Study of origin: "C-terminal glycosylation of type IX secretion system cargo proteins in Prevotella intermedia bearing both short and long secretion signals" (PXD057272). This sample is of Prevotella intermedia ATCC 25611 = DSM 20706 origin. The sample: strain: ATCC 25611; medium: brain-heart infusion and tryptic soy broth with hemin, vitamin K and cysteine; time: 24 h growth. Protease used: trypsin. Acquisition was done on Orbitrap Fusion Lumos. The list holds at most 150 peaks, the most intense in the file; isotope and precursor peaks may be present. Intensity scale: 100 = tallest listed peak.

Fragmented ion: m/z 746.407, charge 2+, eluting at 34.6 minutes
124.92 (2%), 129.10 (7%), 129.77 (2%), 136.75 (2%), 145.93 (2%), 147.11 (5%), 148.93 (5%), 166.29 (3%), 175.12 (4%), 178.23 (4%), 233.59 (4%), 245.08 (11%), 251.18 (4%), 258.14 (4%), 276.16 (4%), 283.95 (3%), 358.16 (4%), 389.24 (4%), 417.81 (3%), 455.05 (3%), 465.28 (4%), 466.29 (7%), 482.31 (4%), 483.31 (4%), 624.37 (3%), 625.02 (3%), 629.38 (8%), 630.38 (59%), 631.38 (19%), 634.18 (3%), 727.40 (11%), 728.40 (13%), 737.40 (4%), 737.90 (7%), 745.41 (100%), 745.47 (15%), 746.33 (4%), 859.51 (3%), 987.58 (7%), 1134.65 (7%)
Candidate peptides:
* EDIFNKIDKLEK, probability 99%
Modifications: none
Elemental formula: C67H110N16O22
Monoisotopic mass: 1490.7981 Da
Intensity explained: 18%
Protein match: Protein translocase subunit SecA (secA, A0A0T7APW0)
Protein positions: 82-93
Organism: Prevotella intermedia
Peak annotations: 245.08 (b2) | 987.58 (y8) | 1134.65 (y9) | 129.10 (y1-H2O) | 737.90 (p-NH3++) | 147.11 (y1) | 358.16 (b3) | 258.14 (y2-H2O) | 389.24 (y3) | 276.16 (y2) | 737.40 (p-H2O++) | 624.37 (y10++)